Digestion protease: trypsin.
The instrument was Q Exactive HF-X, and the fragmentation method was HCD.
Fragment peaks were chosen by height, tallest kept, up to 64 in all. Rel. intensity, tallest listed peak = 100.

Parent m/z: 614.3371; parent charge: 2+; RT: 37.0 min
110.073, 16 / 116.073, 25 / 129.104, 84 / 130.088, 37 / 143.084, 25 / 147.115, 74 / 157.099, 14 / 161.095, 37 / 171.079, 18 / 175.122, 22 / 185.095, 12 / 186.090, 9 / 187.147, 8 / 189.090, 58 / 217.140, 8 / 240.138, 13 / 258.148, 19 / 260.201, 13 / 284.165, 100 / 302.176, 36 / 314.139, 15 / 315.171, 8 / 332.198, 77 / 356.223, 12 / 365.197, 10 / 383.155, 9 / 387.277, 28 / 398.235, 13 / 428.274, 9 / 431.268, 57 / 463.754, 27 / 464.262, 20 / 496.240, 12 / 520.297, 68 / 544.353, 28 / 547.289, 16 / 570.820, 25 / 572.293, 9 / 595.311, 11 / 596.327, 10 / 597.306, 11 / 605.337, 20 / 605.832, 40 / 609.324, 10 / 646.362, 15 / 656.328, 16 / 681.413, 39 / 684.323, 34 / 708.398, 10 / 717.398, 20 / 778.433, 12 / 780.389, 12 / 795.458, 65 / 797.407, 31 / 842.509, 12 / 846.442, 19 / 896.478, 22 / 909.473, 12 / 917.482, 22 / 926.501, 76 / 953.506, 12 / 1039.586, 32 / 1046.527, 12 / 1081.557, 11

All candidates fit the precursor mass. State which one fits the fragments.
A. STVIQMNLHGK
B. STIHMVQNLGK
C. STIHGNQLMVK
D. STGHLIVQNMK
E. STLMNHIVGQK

E, namely STLMNHIVGQK. Matched b and y ions: 6 for A, 11 for B, 9 for C, 8 for D and 19 for E.

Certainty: 99%
Fragment matches: y1 147.115; y3 332.198; y4 431.268; y5 544.353; y6 681.413; y7 795.458; y7²⁺ 398.235; y8 926.501; y8²⁺ 463.754; y9 1039.586; y9²⁺ 520.297; y10²⁺ 570.820; b2 189.090; b3 302.176; b6 684.323; b7 797.407; b8 896.478; b9 953.506; b10 1081.557; y1-H2O 129.104; y1-NH3 130.088; y2-NH3 258.148; y3-NH3 315.171; y7-NH3 778.433; y8-NH3 909.473; b2-H2O 171.079; b3-H2O 284.165; b7-NH3 780.389; a2 161.095; a6 656.328; parent-H2O²⁺ 605.337; VG internal 157.099; GQ internal 186.090; NHI internal 365.197; MNH internal 383.155; LMNH internal 496.240; Imm-H 110.073